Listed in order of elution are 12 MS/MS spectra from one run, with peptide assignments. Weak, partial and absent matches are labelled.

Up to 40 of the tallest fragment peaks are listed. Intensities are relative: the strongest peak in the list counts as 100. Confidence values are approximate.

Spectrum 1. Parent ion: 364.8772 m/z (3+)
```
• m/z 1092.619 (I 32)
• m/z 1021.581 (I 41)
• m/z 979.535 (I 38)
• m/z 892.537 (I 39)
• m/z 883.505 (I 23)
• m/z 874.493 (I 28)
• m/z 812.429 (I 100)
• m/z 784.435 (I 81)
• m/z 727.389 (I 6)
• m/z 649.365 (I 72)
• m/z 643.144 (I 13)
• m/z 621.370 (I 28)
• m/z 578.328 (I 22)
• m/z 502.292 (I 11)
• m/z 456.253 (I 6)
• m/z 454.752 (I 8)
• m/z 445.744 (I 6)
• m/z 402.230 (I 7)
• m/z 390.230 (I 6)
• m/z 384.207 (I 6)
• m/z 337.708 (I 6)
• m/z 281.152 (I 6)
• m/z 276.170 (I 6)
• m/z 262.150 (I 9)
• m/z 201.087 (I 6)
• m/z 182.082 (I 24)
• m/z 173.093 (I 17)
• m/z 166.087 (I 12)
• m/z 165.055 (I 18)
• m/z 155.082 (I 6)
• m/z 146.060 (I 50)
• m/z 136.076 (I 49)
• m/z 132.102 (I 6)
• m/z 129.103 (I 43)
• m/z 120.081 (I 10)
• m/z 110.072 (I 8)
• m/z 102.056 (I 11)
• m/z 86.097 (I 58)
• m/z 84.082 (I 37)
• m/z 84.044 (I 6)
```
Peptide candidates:
  AENRKFKSL 0.65
Assigned peaks: y1 (132.102), y7 (892.537), y8 (1021.581), b2 (201.087), b7 (874.493), y8-H2O 2+ (502.292), a2 (173.093), p (1092.619), imm. E-H2O (84.044), imm. K-NH3 (84.082), imm. L/I (86.097), imm. E (102.056), imm. F (120.081)

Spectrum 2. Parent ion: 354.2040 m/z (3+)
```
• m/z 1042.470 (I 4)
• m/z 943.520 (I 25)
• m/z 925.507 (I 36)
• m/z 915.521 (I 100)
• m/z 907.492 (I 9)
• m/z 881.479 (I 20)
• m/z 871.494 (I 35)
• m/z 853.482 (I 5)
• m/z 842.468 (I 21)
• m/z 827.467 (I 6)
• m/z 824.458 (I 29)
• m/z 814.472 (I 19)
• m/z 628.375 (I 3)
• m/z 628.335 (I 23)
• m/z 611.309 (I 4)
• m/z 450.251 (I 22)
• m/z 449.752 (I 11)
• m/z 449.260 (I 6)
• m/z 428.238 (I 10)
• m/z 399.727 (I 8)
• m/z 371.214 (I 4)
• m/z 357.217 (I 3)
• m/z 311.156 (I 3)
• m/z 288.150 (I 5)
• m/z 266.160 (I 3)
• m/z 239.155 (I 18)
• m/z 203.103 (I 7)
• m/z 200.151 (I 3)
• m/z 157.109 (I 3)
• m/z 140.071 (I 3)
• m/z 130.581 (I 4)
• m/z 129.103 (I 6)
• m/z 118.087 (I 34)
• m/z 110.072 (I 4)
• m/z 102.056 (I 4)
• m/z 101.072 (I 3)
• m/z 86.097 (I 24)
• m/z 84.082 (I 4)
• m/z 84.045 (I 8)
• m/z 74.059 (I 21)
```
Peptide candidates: not identified

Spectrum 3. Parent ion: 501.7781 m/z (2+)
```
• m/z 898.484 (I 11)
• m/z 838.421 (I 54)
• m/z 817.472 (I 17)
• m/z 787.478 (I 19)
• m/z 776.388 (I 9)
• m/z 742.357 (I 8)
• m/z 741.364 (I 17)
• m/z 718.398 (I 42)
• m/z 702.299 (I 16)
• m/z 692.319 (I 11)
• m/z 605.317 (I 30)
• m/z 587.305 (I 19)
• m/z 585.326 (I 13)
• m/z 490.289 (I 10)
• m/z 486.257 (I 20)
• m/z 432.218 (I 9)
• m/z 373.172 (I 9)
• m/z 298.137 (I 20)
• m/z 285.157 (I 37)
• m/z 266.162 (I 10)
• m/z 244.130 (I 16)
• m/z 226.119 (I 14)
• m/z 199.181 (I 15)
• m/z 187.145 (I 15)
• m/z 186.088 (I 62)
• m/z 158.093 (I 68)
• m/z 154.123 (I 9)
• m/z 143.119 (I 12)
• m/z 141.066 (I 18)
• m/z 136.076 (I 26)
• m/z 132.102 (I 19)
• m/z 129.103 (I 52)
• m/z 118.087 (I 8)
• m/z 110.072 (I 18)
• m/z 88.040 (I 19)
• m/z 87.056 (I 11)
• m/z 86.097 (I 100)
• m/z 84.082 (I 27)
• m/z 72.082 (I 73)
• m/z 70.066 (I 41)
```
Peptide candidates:
  NAVIDKETI 0.95
Monoisotopic mass: 1001.5393 Da
Species: Homo sapiens
Assigned peaks: y1 (132.102), y4 (490.289), y5 (605.317), y6 (718.398), y7 (817.472), b2 (186.088), b3 (285.157), y5-H2O (587.305), a1 (87.056), a2 (158.093), internal DK (244.130), internal DKE (373.172), internal IDKE (486.257), imm. V (72.082), imm. K-NH3 (84.082), imm. L/I (86.097), imm. D (88.040)

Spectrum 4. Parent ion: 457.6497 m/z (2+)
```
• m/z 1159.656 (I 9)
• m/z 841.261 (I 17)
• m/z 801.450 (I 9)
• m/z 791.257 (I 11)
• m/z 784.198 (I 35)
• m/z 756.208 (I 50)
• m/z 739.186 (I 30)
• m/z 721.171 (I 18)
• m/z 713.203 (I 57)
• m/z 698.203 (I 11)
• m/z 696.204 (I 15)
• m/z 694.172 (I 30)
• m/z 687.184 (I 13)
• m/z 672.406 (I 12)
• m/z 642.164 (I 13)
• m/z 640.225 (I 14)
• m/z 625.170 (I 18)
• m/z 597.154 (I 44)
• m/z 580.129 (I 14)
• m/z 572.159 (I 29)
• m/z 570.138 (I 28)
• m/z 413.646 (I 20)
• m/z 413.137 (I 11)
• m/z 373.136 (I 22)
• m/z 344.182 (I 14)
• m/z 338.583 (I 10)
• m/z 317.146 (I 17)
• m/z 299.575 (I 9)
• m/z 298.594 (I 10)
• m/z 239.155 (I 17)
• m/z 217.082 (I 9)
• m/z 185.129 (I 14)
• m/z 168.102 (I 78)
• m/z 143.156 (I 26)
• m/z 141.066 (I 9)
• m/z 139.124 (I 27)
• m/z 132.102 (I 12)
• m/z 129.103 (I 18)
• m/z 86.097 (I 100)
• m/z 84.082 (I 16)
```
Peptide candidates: none found

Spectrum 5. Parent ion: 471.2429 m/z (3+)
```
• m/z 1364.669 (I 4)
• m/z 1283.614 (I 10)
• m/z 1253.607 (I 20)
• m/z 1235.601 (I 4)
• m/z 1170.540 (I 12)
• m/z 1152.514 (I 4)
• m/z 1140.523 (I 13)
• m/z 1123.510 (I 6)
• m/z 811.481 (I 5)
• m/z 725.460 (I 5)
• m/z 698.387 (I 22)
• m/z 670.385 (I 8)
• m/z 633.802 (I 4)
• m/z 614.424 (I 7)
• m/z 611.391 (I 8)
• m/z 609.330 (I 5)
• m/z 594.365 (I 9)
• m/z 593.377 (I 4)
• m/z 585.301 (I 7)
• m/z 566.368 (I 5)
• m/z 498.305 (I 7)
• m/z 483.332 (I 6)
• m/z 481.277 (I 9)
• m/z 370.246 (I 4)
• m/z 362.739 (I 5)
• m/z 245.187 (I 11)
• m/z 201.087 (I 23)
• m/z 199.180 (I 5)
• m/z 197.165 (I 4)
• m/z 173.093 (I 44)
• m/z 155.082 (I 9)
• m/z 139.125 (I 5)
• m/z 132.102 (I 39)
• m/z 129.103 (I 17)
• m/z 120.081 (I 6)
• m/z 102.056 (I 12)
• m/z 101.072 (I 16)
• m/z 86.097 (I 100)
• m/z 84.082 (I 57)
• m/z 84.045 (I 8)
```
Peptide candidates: no peptide assigned

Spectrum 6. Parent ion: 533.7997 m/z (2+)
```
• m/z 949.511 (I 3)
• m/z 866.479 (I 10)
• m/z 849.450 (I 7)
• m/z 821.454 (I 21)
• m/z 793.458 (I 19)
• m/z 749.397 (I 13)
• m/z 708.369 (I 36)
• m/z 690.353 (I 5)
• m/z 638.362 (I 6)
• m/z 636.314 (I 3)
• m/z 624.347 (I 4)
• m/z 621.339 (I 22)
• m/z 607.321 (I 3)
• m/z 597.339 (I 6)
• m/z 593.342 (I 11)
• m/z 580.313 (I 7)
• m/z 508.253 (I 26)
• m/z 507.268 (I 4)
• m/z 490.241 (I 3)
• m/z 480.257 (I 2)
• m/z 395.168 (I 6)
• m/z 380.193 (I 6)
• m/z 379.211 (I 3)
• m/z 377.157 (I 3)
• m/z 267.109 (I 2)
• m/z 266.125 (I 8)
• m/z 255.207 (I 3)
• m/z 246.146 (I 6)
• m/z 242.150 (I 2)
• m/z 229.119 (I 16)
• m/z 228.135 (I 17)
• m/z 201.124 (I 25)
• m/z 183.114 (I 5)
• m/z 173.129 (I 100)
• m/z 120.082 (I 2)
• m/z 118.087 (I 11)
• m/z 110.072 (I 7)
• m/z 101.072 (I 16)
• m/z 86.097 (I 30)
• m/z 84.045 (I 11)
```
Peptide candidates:
  SILEHQIQV 0.95
Monoisotopic mass: 1065.5819 Da
Species: Homo sapiens
Assigned peaks: y1 (118.087), y2 (246.146), y5 (624.347), y7 (866.479), b2 (201.124), b5 (580.313), b6 (708.369), b7 (821.454), b8 (949.511), y2-H2O (228.135), y2-NH3 (229.119), y5-NH3 (607.321), y7-NH3 (849.450), b2-H2O (183.114), b6-H2O (690.353), a2 (173.129), a7 (793.458), internal QI (242.150), internal HQ (266.125), internal EH (267.109), internal EHQ-H2O (377.157), internal HQI (379.211), internal LEH (380.193), internal EHQ (395.168), internal HQIQ (507.268), internal LEHQ (508.253), imm. E-H2O (84.045), imm. L/I (86.097), imm. Q (101.072), imm. H (110.072)

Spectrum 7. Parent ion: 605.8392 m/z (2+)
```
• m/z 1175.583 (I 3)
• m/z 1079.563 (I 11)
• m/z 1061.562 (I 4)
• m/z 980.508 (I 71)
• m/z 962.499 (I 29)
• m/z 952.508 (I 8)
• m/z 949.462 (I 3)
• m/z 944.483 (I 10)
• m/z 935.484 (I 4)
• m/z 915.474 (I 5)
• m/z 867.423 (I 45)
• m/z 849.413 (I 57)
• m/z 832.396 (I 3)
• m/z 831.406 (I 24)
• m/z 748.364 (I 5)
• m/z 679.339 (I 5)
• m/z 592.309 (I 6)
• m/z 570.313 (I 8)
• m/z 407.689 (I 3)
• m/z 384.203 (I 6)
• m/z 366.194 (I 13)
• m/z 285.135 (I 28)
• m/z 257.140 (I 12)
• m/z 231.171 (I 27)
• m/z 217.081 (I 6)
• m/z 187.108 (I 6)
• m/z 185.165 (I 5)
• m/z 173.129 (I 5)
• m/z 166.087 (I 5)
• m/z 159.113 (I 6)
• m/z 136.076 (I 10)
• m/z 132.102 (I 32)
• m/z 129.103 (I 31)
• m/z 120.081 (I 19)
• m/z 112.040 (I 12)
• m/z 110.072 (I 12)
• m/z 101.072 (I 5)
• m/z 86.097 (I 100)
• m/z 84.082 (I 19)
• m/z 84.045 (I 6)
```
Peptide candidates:
  KTFSQSSTLVI 0.95
Monoisotopic mass: 1209.6605 Da
Species: Homo sapiens
Assigned peaks: y1 (132.102), y2 (231.171), b5 (592.309), b6 (679.339), b8 (867.423), b9 (980.508), b10 (1079.563), b7-H2O (748.364), b8-H2O (849.413), b9-H2O (962.499), b10-H2O (1061.562), a9 (952.508), imm. Q-NH3 (84.045), imm. K-NH3 (84.082), imm. L/I (86.097), imm. Q (101.072), imm. F (120.081)

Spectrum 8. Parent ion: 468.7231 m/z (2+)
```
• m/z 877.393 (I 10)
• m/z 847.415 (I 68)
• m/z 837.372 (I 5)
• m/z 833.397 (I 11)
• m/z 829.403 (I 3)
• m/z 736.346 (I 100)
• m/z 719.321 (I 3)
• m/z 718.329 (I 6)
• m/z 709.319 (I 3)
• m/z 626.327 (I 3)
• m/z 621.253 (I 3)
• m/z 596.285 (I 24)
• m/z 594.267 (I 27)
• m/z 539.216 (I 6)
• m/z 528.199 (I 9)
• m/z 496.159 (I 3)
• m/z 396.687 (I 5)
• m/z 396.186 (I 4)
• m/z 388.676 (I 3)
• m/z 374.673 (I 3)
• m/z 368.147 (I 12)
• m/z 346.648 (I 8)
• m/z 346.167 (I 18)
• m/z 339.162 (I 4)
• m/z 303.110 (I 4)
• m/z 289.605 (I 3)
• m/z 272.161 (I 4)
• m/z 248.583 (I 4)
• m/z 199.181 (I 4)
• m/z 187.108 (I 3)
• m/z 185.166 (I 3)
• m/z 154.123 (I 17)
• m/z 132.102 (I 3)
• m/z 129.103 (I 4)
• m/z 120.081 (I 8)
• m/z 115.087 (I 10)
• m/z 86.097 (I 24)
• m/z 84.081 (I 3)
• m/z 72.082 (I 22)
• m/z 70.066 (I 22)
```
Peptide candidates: not identified

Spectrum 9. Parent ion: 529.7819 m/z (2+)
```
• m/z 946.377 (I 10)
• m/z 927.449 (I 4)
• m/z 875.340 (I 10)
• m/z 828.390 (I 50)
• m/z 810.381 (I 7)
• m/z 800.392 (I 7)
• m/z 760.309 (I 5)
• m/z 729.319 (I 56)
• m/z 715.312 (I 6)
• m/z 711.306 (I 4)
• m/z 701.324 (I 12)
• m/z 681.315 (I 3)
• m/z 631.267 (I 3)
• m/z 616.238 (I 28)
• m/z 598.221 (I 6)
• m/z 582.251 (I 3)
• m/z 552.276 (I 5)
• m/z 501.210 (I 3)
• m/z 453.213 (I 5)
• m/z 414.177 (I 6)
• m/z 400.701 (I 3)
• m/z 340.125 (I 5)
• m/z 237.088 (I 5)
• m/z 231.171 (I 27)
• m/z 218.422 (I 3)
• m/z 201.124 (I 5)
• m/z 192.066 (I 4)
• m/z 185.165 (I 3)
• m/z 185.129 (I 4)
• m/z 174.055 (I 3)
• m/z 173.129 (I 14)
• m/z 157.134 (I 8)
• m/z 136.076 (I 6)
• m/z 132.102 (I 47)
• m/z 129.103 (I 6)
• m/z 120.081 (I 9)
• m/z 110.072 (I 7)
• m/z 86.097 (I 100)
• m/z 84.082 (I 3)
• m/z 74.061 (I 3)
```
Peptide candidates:
  FEHSDIVVI 0.95
Monoisotopic mass: 1057.5444 Da
Species: Homo sapiens
Assigned peaks: y1 (132.102), y2 (231.171), b3 (414.177), b4 (501.210), b5 (616.238), b6 (729.319), b7 (828.390), b8 (927.449), b5-H2O (598.221), b6-H2O (711.306), b7-H2O (810.381), a6 (701.324), a7 (800.392), internal HSD (340.125), internal HSDI (453.213), imm. L/I (86.097), imm. H (110.072), imm. F (120.081)

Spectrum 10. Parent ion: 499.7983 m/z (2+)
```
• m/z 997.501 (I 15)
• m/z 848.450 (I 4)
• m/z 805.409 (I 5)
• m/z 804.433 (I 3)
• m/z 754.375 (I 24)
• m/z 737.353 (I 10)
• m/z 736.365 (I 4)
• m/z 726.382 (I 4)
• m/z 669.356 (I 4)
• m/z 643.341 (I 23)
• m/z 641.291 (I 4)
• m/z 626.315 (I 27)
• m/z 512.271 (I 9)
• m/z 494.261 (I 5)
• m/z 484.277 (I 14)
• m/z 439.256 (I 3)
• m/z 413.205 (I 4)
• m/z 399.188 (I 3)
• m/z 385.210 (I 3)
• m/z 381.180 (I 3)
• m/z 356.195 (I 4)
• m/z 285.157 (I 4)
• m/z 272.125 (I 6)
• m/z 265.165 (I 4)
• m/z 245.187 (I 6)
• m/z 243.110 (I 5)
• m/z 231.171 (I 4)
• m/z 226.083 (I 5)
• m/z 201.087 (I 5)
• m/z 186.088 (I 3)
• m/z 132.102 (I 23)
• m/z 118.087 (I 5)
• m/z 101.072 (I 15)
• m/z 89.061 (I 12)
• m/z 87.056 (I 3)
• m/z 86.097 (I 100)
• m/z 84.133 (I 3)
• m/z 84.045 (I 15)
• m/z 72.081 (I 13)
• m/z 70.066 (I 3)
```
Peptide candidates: none found

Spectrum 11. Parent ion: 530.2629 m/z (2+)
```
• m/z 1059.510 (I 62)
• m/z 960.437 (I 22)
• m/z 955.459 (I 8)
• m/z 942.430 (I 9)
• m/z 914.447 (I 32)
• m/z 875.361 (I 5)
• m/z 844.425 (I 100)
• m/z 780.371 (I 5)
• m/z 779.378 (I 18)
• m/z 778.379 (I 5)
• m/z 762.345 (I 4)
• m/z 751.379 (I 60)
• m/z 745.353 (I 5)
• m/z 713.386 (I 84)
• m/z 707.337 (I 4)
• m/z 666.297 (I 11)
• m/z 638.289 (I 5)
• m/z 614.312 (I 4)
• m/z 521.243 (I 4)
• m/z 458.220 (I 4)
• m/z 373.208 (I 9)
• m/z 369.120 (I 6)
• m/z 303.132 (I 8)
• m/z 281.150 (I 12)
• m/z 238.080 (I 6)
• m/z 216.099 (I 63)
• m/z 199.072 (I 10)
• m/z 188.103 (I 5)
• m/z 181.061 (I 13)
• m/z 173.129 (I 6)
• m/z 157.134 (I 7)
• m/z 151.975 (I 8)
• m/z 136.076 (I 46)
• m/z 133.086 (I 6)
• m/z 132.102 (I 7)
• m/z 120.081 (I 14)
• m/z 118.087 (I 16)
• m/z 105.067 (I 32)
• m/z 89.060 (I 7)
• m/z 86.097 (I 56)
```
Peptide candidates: unidentified

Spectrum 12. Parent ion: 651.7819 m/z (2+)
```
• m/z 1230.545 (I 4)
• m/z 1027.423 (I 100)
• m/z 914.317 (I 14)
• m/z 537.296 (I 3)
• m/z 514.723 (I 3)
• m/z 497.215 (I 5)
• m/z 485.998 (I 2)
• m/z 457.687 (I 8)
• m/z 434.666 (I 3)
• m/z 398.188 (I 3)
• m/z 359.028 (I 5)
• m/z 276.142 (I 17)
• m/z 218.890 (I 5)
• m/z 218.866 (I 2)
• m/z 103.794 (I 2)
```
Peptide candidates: unknown

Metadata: Derived from Homo sapiens. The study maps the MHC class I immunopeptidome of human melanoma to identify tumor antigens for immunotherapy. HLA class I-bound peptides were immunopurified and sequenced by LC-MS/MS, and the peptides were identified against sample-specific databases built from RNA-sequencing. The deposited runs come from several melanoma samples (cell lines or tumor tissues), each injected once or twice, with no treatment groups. Conditions of this sample: extract: MHC class I immunoprecipitated peptides. No digest: the peptides were measured without adding a protease. Instrument = orbitrap.